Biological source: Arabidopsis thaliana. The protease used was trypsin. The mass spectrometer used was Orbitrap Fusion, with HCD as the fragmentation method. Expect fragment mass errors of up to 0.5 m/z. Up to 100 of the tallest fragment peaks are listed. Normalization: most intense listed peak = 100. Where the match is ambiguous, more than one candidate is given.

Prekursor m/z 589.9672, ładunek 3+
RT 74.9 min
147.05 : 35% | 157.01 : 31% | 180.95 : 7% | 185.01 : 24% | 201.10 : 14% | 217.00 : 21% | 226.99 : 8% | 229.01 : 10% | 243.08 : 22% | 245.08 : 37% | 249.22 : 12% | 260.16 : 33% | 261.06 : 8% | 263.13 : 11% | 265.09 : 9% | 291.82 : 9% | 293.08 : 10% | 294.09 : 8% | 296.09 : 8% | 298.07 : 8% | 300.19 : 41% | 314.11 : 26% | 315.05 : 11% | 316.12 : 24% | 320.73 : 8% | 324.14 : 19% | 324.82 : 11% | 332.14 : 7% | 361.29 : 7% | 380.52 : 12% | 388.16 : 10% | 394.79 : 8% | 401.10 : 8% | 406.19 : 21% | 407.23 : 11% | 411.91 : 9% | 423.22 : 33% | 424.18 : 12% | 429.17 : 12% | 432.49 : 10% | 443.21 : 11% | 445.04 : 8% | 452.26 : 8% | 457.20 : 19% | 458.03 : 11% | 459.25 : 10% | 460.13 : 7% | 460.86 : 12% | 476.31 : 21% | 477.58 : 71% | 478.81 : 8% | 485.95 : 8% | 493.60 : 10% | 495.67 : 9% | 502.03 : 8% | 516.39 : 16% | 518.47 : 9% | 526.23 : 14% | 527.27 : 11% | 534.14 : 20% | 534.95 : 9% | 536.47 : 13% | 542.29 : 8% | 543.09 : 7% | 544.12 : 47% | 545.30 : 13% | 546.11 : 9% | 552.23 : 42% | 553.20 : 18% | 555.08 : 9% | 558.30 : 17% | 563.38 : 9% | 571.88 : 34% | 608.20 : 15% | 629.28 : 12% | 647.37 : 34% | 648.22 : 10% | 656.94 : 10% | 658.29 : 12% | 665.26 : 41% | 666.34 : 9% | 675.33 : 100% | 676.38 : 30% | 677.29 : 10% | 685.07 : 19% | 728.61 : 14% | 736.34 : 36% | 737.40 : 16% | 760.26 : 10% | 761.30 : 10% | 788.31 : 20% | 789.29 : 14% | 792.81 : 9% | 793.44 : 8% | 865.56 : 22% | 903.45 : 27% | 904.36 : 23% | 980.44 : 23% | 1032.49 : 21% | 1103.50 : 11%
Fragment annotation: {"675.33": "y11^2", "147.05": "y1", "260.16": "y2", "534.14": "b5", "516.39": "y4", "629.28": "y5", "388.16": "y3", "534.95": "b5 13C", "401.10": "b4-18", "452.26": "y7-18^2", "332.14": "b6^2"}
Plausible peptides: {"ASM[Oxidation]LDEAIEYLKQLQ": 0.99}
Modifications: oxidation on M3
Chemical formula: C77H126N18O27S
Theoretical neutral mass: 1766.8761 Da
Matched intensity: 15%
Backbone bonds with an ion: 8 of 14
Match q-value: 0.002
Precursor neutral mass: 1766.880 Da
Specificity: one end was not made by the enzyme